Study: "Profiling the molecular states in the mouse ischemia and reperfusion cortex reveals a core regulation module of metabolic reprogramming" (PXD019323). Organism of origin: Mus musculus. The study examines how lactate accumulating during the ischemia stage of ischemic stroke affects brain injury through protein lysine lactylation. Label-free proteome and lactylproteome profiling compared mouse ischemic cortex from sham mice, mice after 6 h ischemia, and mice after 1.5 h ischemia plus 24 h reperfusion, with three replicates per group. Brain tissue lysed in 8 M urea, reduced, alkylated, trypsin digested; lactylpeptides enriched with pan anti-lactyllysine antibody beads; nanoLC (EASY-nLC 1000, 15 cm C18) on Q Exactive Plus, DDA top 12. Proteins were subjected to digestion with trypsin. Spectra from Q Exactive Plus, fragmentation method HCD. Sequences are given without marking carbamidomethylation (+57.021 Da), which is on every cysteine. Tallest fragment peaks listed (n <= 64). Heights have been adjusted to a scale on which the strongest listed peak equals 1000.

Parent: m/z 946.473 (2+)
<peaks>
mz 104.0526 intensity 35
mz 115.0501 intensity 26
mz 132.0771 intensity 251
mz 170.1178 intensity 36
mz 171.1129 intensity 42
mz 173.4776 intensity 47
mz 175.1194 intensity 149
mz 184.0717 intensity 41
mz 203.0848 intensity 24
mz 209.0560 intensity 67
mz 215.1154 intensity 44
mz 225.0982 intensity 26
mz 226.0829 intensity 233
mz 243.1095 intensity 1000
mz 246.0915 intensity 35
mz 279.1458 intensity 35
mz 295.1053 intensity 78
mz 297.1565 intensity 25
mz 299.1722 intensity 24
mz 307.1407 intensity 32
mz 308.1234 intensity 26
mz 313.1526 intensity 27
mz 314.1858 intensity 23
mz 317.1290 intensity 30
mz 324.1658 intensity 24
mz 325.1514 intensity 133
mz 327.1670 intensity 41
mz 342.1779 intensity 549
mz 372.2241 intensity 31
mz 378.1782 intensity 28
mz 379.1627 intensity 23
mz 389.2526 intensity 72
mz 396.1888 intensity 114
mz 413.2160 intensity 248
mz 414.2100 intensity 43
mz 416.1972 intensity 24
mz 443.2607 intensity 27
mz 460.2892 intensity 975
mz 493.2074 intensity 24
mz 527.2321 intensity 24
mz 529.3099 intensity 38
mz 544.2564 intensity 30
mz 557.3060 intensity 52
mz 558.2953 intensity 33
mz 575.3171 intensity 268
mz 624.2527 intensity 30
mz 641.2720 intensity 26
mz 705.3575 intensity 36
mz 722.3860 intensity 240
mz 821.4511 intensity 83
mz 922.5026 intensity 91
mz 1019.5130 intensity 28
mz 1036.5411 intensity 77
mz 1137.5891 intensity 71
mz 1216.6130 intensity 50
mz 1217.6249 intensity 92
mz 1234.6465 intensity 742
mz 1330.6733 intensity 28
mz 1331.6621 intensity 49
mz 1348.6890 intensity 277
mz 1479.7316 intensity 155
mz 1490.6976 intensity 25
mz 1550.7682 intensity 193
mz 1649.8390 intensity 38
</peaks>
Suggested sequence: NQVAMNPTNTVFDAK(+86.04)R (0.90)
PTMs: hydroxyisobutyrylation on K15
Chemical formula: C80H130N24O27S
Calculated mass: 1890.9258 Da
Protein match: Heat shock cognate 71 kDa protein (Hspa8, P63017)
Location: 57-72
Organism: Mus musculus
Precursor neutral mass: 1890.931 Da
Stretches of unproven order: N1-Q2
What each peak is: Imm-M (104.0526); internal-VA (171.1129); y1 (175.1194); internal-AM (203.0848); a2 (215.1154); b2-H2O (225.0982); b2-NH3 (226.0829); b2 (243.1095); internal-MN (246.0915); internal-QVA (299.1722); internal-NPT (313.1526); a3 (314.1858); internal-AMN (317.1290); b3-H2O (324.1658); b3-NH3 (325.1514); b3 (342.1779); y2-NH3 (372.2241); y2 (389.2526); b4-NH3 (396.1888); b4 (413.2160); internal-VAMN (416.1972); y3-NH3 (443.2607); y3 (460.2892); b5-NH3 (527.2321); b5 (544.2564); y4-H2O (557.3060); y4-NH3 (558.2953); y4 (575.3171); b6-NH3 (641.2720); y5-NH3 (705.3575); y5 (722.3860); y6 (821.4511); y7 (922.5026); y8-NH3 (1019.5130); y8 (1036.5411); y9 (1137.5891); y10-NH3 (1217.6249); y10 (1234.6465); y11-H2O (1330.6733); y11-NH3 (1331.6621); y11 (1348.6890); y12 (1479.7316); y13 (1550.7682); y14 (1649.8390)